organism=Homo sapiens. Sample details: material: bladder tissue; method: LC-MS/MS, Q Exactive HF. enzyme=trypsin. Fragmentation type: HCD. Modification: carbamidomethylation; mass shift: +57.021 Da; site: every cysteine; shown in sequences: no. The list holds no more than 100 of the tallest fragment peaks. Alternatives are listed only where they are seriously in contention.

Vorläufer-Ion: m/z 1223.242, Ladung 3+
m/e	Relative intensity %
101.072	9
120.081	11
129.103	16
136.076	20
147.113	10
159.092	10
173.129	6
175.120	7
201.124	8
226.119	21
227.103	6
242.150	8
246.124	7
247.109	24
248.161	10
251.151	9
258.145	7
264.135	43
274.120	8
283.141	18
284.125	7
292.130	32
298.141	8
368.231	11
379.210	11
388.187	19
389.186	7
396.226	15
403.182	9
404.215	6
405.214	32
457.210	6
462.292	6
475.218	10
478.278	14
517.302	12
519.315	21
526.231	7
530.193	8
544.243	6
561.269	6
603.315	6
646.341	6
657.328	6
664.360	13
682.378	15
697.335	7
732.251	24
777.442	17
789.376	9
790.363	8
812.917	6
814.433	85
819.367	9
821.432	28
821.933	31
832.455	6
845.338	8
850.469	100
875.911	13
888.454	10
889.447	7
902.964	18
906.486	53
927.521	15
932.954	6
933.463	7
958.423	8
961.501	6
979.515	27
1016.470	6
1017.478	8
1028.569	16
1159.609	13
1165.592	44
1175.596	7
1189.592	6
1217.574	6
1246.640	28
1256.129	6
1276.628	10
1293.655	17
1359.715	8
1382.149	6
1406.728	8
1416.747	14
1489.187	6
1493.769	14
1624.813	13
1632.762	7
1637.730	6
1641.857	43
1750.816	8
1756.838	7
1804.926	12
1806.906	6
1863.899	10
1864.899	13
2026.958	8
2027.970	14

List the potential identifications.
QYLSSLDVETDEEKFQMMSLQWEPAYGTLTK, 99%

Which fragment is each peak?
850.47 y8; 1165.59 y10; 264.14 a2; 292.13 b2; 405.21 b3; 979.52 y9; 519.32 y5; 136.08 Y immonium; 388.19 b3-NH3; 1293.66 y11; 129.10 y1-H2O; 682.38 y6; 1493.77 y13; 1624.81 y14; 120.08 F immonium; 475.22 b4-NH3; 159.09 W immonium; 888.45 b8-H2O; 1276.63 y11-NH3; 147.11 y1; 248.16 y2; 101.07 a1; 403.18 internal SSLD; 789.38 b7-H2O; 298.14 internal EPA; 790.36 b7-NH3; 274.12 b2-H2O; 242.15 internal LQ; 1406.73 y12; 201.12 internal LS; 389.19 internal PAYG; 258.15 internal EK; 832.46 y8-H2O; 561.27 b5-H2O; 961.50 y9-H2O; 603.32 internal PAYGTL; 1217.57 precursor-NH3+++; 462.29 y4; 227.10 internal EP; 173.13 internal LS-CO

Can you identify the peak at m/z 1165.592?
m/z 1165.592 is assigned as y10, that is, the last 10 residues (WEPAYGTLTK), charge 1+.